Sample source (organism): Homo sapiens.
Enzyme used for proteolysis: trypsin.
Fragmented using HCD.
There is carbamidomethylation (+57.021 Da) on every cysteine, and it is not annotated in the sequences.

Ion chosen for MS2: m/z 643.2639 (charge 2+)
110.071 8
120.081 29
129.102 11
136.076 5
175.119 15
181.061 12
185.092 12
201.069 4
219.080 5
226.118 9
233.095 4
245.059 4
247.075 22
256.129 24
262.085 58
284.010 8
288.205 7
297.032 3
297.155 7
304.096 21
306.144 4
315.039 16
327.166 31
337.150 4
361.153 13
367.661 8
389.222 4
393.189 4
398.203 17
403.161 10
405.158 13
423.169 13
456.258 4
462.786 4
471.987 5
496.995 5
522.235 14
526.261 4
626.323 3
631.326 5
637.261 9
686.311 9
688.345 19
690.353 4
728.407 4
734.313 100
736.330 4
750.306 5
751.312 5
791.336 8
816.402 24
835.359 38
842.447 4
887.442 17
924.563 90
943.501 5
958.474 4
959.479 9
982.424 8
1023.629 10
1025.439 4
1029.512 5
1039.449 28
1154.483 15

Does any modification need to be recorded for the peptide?
Yes, the following: deamidation on N2.

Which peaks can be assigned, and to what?
- 175.12: y1+ +R
- 393.19: y3+ +MS
- 522.24: y4+ +E
- 637.26: y5+ +D
- 734.31: y6+ +P
- 367.66: y6++
- 835.36: y7+ +T
- 982.42: y8+ +F
- 1039.45: y9+ +G
- 1154.48: y10+ +N[+0.9840]
- 247.08: b2+ +MN[+0.9840]
- 304.10: b3+ +G
- 219.08: a2+
- 306.14: internal GFT
- 120.08: imm(F)

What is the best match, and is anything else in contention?
MN[+0.9840]GFTPDEMSR
Probability: 99%